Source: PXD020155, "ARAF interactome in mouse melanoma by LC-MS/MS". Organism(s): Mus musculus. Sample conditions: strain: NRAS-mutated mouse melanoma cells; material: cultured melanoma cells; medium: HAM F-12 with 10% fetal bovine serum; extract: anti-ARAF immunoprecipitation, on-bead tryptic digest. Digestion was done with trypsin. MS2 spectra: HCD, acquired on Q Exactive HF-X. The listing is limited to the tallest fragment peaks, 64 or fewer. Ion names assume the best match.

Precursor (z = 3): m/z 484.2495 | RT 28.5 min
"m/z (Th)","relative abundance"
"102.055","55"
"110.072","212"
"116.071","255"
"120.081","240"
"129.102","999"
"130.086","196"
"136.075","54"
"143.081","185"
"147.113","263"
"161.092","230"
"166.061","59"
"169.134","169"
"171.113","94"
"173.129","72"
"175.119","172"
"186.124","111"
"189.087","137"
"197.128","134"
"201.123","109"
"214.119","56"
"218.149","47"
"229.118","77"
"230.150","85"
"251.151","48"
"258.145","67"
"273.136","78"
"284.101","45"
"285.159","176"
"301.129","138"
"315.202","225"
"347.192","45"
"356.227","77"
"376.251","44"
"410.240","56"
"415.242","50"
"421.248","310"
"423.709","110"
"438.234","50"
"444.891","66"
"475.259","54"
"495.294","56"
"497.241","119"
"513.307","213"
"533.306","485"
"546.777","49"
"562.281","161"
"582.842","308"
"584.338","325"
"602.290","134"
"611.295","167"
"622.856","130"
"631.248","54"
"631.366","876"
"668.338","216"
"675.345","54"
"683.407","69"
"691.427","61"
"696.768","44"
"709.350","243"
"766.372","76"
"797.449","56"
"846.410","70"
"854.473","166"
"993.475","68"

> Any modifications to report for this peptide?
No reportable modification.

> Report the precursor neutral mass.
By the relation M = (m/z − 1.00728) × 3, M is 1449.727 Da.

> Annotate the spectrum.
| m/z | ion |
|---|---|
| 102.055 | imm(E) |
| 110.072 | imm(H) |
| 120.081 | imm(F) |
| 129.102 | y1-H2O |
| 130.086 | y1-NH3 |
| 147.113 | y1 |
| 230.150 | b2 |
| 258.145 | y2-H2O |
| 347.192 | y3 |
| 423.709 | y7++ |
| 497.241 | y8++ |
| 546.777 | y9++ |
| 562.281 | y5 |
| 602.290 | y10-H2O++ |
| 611.295 | y10++ |
| 675.345 | y11++ |
| 709.350 | y6 |
| 846.410 | y7 |
| 993.475 | y8 |

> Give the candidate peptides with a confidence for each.
TKEVFHFSQAEK (99%)